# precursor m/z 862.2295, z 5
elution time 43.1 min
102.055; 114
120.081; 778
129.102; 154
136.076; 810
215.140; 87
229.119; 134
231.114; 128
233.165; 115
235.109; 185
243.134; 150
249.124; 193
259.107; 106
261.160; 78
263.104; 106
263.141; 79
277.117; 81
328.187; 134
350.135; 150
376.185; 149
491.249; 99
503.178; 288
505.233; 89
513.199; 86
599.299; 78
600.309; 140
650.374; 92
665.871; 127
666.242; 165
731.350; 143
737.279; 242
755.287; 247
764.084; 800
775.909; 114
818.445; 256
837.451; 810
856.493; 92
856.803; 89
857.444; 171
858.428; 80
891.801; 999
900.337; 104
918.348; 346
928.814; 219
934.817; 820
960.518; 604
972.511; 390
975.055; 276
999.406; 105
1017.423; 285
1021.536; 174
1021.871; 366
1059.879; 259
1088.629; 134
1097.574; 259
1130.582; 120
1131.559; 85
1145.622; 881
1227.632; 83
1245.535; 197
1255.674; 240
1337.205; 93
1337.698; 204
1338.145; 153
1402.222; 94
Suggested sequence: EFEDYAYVLDFLEYGYPEDTRPLHQKKPIAQAFGEK
Match confidence: high
Modifications: none
Error: +4.9 ppm
Intensity explained: 88%
Cleavages seen: 15 of 35
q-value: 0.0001
Protein match: Conserved hypothetical archaeal protein (MMP0091, Q6M127)
Location: 11-46
Taxon: Methanococcus maripaludis
Measured neutral mass: 4306.111 Da
Labelled peaks:
891.801 → y23 3+
1145.622 → y20 2+
934.817 → y24 3+
136.076 → immonium Y
837.451 → y22 3+
764.084 → y20 3+
120.081 → immonium F
960.518 → y9
972.511 → y25 3+
1021.871 → y26 3+ isotope
918.348 → b7
503.178 → b4-H2O
1017.423 → b8
975.055 → y17 2+
1059.879 → y27 3+
1097.574 → y28 3+
818.445 → y21 3+
755.287 → b6
737.279 → b6-H2O
1255.674 → y22 2+
1337.698 → y23 2+ isotope
1245.535 → b10
249.124 → a2
235.109 → int YA
1021.536 → y26 3+
666.242 → b5-H2O
129.102 → y1-H2O
350.135 → int DYA
243.134 → int LE
376.185 → int LDF
328.187 → int VLD
229.119 → int LD
1088.629 → y10
1130.582 → y29 3+
233.165 → int FL-CO
102.055 → a1
259.107 → b2-H2O
263.104 → int DF
999.406 → b8-H2O
900.337 → b7-H2O
491.249 → int YVLD
1337.205 → y23 2+
650.374 → y17 3+
505.233 → int DFLE
215.140 → int LE-CO
513.199 → int DYAY
277.117 → b2
263.141 → int YV
261.160 → int FL

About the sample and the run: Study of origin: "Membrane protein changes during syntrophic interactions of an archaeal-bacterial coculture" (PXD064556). Organisms in this study: Nitratidesulfovibrio vulgaris str. Hildenborough and Methanococcus maripaludis S2. Experimental condition: treatment: monoculture; material: whole cells; medium: CCMA medium, anaerobic, 37 °C; time: stationary phase. Protease: trypsin. Spectra were recorded on Orbitrap Exploris 480 using HCD fragmentation.